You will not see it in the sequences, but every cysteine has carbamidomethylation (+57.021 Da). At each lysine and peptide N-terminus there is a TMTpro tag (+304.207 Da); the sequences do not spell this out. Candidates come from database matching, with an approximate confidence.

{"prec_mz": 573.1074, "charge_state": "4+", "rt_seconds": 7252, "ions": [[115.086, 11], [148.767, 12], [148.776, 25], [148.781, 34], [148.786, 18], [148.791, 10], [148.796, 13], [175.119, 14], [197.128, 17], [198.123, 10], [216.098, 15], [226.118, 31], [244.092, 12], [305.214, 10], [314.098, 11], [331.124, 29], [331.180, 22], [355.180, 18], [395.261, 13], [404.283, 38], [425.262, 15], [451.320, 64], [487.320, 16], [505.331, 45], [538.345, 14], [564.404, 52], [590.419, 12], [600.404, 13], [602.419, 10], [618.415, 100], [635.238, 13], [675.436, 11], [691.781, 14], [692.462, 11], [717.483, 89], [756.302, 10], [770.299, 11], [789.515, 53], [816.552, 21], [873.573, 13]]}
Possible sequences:
* VTLVVGASQDIIPQLK 0.99
Modifications: only the fixed ones
Molecular formula: C92[13C]14H183N21[15N]4O29
Calculated monoisotopic mass: 2288.3965 Da
Mass error: +1.8 ppm
Share of listed intensity explained: 69%
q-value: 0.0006
From protein: Catechol O-methyltransferase (COMT, P21964)
Organism: Homo sapiens
Neutral mass: 2288.400 Da
Explained peaks:
ion	m/z
y1	451.320
y2	564.404
y3	692.462
y4	789.515
y4^2	395.261
b1	404.283
b2	505.331
b3	618.415
b4	717.483
b5	816.552
b6	873.573
y3-NH3	675.436
b2-H2O	487.320
b3-H2O	600.404
a3	590.419
int. PQ-CO	198.123
int. SQ	216.098
int. PQ	226.118
int. QD	244.092
int. SQD	331.124
tag ion	305.214

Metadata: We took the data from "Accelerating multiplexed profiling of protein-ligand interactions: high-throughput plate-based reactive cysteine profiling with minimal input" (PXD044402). Origin (species): Homo sapiens. Sample conditions: strain: HEK293T; material: cell lysate; extract: DBIA-labelled cysteine peptides, streptavidin enrichment. enzyme=trypsin. MS instrument: Orbitrap Eclipse | fragmentation: HCD.